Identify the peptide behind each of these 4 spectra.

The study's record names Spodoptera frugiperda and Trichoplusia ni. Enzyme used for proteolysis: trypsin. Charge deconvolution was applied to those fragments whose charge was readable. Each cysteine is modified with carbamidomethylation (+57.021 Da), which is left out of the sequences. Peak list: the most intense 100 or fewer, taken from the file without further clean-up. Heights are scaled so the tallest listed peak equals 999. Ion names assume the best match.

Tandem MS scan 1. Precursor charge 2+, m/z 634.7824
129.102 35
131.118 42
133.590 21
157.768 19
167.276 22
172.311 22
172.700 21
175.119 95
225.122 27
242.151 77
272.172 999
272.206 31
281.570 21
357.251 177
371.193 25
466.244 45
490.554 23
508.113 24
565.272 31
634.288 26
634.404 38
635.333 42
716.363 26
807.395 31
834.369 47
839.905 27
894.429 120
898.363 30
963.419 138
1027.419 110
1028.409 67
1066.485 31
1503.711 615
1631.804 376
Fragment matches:
175.119: y1
565.272: y4
898.363: y7
1027.419: y8
242.151: b2
371.193: b3
834.369: y7-64
963.419: y8-64
225.122: b2-17
Leading candidate: LQEAM(+15.99)DFNER
Estimated confidence: 90%

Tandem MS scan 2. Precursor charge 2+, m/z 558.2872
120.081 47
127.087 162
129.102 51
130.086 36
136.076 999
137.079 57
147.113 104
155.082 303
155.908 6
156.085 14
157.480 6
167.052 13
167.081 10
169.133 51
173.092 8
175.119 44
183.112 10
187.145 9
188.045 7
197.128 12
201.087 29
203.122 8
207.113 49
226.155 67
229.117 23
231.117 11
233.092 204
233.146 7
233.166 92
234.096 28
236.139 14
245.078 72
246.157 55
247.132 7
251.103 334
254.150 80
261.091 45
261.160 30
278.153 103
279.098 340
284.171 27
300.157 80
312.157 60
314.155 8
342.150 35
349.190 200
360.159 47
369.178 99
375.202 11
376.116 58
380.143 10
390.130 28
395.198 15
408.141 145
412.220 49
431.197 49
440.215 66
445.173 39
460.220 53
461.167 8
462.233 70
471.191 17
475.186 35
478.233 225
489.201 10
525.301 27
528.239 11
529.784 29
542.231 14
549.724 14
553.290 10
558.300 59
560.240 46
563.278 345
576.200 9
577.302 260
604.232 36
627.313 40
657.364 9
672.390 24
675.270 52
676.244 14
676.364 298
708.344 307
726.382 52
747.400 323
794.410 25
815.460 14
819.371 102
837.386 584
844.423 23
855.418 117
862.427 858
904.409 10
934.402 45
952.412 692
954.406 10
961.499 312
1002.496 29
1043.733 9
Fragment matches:
175.119: y1
246.157: y2
375.202: y3
462.233: y4
563.278: y5
676.364: y6
747.400: y7
862.427: y8
961.499: y9
529.784: y10^2
155.082: b2
254.150: b3
369.178: b4
440.215: b5
844.423: y8-18
236.139: b3-18
127.087: a2
226.155: a3
412.220: a5
300.157: int. DAI
312.157: int. PVD
156.085: b2+i
Leading candidate: GPVDAITSEAR
Estimated confidence: 99%

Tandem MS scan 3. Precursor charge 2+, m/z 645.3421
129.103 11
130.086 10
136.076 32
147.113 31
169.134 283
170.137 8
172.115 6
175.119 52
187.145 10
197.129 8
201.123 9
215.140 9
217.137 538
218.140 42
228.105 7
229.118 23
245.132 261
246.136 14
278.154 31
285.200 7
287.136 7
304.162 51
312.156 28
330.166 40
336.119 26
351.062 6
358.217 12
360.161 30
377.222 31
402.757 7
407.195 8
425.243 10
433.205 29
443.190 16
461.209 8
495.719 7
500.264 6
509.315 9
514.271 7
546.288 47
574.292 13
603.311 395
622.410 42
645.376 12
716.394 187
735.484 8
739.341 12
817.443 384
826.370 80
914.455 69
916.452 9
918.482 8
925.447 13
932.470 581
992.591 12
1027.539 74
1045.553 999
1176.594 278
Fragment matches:
175.119: y1
304.162: y2
433.205: y3
546.288: y4
603.311: y5
716.394: y6
817.443: y7
932.470: y8
1045.553: y9
1176.594: y10
245.132: b2
358.217: b3
574.292: b5
287.136: y2-17
914.455: y8-18
1027.539: y9-18
514.271: y9-18^2
217.137: a2
187.145: int. TL-28
197.129: int. TL-18
201.123: int. LD-28
215.140: int. TL
229.118: int. LD
312.156: int. LDT-18
330.166: int. LDT
360.161: int. MLD
461.209: int. MLDT
218.140: a2+i
246.136: b2+i
Leading candidate: IMLDTLGLEER
Estimated confidence: 99%

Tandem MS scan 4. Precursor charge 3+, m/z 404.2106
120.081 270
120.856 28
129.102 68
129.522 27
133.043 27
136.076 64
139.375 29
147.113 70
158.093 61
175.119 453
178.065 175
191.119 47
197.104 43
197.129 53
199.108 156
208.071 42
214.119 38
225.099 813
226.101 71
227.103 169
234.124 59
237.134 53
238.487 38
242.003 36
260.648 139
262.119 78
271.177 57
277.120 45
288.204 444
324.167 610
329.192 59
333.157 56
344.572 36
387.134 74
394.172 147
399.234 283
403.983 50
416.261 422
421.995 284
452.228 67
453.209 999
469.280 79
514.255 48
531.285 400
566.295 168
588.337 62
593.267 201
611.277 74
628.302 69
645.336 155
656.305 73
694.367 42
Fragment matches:
175.119: y1
288.204: y2
416.261: y3
531.285: y4
645.336: y5
225.099: b2
324.167: b3
453.209: b4
566.295: b5
158.093: y1-17
271.177: y2-17
399.234: y3-17
628.302: y5-17
197.104: a2
237.134: int. HV
226.101: b2+i
Leading candidate: SHVEINDQLR
Estimated confidence: 99%